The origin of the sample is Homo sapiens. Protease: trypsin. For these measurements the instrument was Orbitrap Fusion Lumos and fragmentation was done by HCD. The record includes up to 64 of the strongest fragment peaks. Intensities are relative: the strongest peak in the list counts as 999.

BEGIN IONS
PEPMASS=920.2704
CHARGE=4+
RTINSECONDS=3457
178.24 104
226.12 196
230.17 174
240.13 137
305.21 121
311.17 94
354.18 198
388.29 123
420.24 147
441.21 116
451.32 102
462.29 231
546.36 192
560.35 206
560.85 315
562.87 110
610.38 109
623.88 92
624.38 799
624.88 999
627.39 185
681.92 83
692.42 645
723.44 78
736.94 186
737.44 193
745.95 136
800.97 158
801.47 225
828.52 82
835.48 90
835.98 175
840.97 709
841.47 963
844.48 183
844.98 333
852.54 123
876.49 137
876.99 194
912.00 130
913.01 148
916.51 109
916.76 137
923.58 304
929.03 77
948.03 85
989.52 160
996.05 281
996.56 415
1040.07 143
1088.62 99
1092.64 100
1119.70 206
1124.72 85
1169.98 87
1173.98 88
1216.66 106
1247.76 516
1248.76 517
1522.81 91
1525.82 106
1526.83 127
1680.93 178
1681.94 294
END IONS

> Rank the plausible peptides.
[+304.2071]-DK[+304.2071]APVQPQQSPAAAPGGTDEK[+304.2071]PSGK[+304.2071] (confidence 99%)

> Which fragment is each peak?
  226.12 int QP
  240.13 int PAA
  305.21 intact tag
  311.17 int PAAA
  354.18 int QPQ
  420.24 b_1
  441.21 int PQQS
  451.32 y_1
  462.29 b_3++
  560.35 b_5++
  562.87 y_5++
  624.38 b_6++
  624.88 b_6++ M+1
  627.39 y_6++
  692.42 y_4
  736.94 b_8++
  737.44 b_8++ M+1
  800.97 b_9++
  801.47 b_9++ M+1
  835.48 b_10-H2O++
  835.98 b_10-NH3++
  840.97 y_11++
  841.47 y_11++ M+1
  844.48 b_10++
  844.98 b_10++ M+1
  852.54 b_2
  876.49 y_12++
  876.99 y_12++ M+1
  912.00 y_13++
  923.58 b_3
  996.05 y_15++
  996.56 y_15++ M+1
  1119.70 b_5
  1124.72 y_5
  1247.76 b_6
  1248.76 b_6 M+1
  1680.93 y_11
  1681.94 y_11 M+1

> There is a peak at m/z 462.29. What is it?
Identity of m/z 462.29: b_3++ - the first 3 residues (DKA), charge 2+.

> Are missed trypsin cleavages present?
1, located after K2.

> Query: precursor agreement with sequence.
The computed m/z is 920.2705; the error is therefore -0.2 ppm.

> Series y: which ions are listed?
y1, y4, y5, y6, y11, y12, y13 and y15.